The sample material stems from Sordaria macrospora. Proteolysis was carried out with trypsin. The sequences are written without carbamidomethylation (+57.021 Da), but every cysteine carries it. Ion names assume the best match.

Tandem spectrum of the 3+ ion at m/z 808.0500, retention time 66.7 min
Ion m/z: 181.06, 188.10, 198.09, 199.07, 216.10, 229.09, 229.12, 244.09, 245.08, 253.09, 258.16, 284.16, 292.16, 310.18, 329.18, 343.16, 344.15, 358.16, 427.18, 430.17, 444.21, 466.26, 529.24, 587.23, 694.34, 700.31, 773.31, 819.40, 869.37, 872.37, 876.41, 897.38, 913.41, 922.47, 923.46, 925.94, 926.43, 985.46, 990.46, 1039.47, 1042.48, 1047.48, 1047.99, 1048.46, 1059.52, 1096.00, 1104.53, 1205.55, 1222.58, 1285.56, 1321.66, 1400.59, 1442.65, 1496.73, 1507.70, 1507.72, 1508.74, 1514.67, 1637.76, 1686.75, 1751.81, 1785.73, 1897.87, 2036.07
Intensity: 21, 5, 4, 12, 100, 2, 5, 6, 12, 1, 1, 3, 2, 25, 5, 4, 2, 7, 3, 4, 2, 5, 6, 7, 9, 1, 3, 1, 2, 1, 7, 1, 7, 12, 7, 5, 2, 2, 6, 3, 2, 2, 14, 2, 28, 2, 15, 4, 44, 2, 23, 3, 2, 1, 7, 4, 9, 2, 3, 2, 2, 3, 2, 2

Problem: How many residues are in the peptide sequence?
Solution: 20 amino acid residues.

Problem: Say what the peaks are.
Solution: y2 = 310.18, y4 = 466.26, y6 = 694.34, y8 = 922.47, y9 = 1059.52, y10 = 1222.58, y11 = 1321.66, y12 = 1507.72, y17++ = 1047.48, b2 = 216.10, b3 = 329.18, b4 = 444.21, y2-H2O = 292.16, y9-NH3 = 1042.48, y10-NH3 = 1205.55, b2-H2O = 198.09, b2-NH3 = 199.07, b4-NH3 = 427.18, b8-H2O = 897.38, b15-NH3++ = 913.41, b18-H2O++ = 1047.99, b18-NH3++ = 1048.46, a2 = 188.10, int. NN = 229.09, int. ID = 229.12, int. NE = 244.09, int. DE = 245.08, int. HD = 253.09, int. EVN = 343.16, int. DEV = 344.15, int. IDE = 358.16, int. NEW = 430.17, int. VNEW = 529.24

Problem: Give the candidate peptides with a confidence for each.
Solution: SQIDEVNEWVYHDINNGVYK (secure)

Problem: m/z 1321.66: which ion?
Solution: The ion observed at m/z 1321.66 is y11. It represents the last 11 residues (VYHDINNGVYK), charge 1+.

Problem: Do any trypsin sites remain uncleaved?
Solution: None.

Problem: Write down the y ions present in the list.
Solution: y2, y4, y6, y8, y9, y10, y11, y12 and y17.